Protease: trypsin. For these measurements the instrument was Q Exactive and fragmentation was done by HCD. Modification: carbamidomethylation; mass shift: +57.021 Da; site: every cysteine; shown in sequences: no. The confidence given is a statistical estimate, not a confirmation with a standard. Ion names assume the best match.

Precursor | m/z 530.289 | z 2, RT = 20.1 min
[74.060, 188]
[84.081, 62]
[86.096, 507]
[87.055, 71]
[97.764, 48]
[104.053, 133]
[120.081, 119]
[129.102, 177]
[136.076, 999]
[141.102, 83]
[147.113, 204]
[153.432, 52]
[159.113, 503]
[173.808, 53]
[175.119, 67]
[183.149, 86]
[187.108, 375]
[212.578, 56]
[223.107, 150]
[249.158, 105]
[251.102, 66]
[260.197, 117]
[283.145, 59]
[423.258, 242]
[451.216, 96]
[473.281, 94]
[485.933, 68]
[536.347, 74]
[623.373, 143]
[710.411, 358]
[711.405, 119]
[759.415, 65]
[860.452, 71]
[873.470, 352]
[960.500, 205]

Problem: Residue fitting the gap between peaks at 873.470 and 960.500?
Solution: Here the gap is 87.030, a match for serine (S) with its residue mass of 87.032.

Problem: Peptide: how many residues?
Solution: It has 9 residues.

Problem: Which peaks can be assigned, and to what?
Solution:
- 147.11: y1+ +K
- 260.20: y2+ +L
- 423.26: y3+ +Y
- 536.35: y4+ +I
- 623.37: y5+ +S
- 710.41: y6+ +S
- 873.47: y7+ +Y
- 960.50: y8+ +S
- 187.11: b2+ +VS
- 129.10: y1-H2O+
- 159.11: a2+
- 223.11: internal SY-CO
- 251.10: internal SY
- 451.22: internal YSSI
- 84.08: Imm-K-NH3
- 86.10: Imm-L/I
- 136.08: Imm-Y

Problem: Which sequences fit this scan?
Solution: VSYSSIYLK - very high

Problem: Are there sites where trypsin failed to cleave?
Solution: None present.

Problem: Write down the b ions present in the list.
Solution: b2.

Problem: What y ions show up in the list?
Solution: y1, y2, y3, y4, y5, y6, y7 and y8.

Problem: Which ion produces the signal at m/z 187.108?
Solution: m/z 187.108 corresponds to b2+, i.e. the first 2 residues (VS), charge 1+.